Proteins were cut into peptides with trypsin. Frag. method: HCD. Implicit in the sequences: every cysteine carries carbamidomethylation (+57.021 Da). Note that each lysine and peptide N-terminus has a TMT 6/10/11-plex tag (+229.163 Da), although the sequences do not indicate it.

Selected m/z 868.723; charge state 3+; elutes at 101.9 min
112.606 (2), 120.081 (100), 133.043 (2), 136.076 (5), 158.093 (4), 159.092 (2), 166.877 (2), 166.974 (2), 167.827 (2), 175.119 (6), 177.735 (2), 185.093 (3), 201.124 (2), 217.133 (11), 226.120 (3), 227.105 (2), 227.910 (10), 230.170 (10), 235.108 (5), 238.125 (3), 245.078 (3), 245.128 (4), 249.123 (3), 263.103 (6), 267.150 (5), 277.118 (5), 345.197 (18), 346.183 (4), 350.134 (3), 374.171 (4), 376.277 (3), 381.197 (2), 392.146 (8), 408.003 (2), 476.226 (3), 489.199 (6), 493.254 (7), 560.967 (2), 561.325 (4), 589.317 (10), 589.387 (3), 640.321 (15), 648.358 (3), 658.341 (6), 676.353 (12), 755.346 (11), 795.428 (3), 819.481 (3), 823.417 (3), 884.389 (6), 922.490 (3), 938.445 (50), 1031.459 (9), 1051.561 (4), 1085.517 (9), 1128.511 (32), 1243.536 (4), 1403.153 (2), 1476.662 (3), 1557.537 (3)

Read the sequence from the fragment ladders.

The precursor at m/z 868.723, charge 3+, has a neutral mass of 2603.147 Da.

In the y series, reading runs from the C-terminus and begins at water plus a proton (19.018):
y1 175.119: +156.101 = R
y3 346.183: +171.064 = tentatively G + N, order unknown
y4 493.254: +147.071 = F
y5 640.321: +147.067 = F
y6 755.346: +115.025 = D
y7 884.389: +129.043 = E
y8 1031.459: +147.070 = F
y9 1128.511: +97.052 = P
y10 1243.536: +115.025 = D
From the last y ion up to MH+: 1360.62 = an unread stretch

Stepping through the b ions from the N-terminus, beginning from a proton (1.007):
b1 345.197: +344.190 = D with the terminal +229.16
b3 589.317: +244.120 = tentatively F + P, or L/I + M, order unknown
b4 676.353: +87.036 = S
b5 823.417: +147.064 = F
b6 938.445: +115.028 = D
b7 1085.517: +147.072 = F
b(n) 1476.662: +391.145 = an unread stretch

b 1085.517 plus y 1243.536 differs from the neutral mass plus two protons by 276.11 = tentatively E + F, order unknown

Together the steps give D[244.120 Da]SFDF[276.11 Da]DPFEDFF[171.064 Da]R, with each open stretch written as its mass.

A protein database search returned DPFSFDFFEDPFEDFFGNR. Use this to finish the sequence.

- PF: calculated 244.121, observed 244.120
- FE: calculated 276.111, observed 276.11
- GN: calculated 171.064, observed 171.064
Its calculated mass is 2603.148 Da, and the precursor gives 2603.147.

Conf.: 99%
Assigned peaks: 120.081 -> imm F, 938.445 -> b6, 1128.511 -> y9, 345.197 -> b1, 640.321 -> y5, 676.353 -> b4, 755.346 -> y6, 217.133 -> internal PF-CO, 589.317 -> b3, 230.170 -> tag ion, 1085.517 -> b7, 1031.459 -> y8, 392.146 -> internal FED, 493.254 -> y4, 263.103 -> internal FD, 658.341 -> b4-H2O, 175.119 -> y1, 884.389 -> y7, 489.199 -> internal FEDP, 235.108 -> internal FS, 277.118 -> internal FE, 1243.536 -> y10, 561.325 -> a3, 245.128 -> internal PF, 346.183 -> y3, 374.171 -> internal PFE, 158.093 -> y1-NH3, 476.226 -> y4-NH3, 795.428 -> a5, 1476.662 -> b10, 245.078 -> internal ED, 823.417 -> b5, 249.123 -> internal FE-CO, 648.358 -> a4, 350.134 -> internal SFD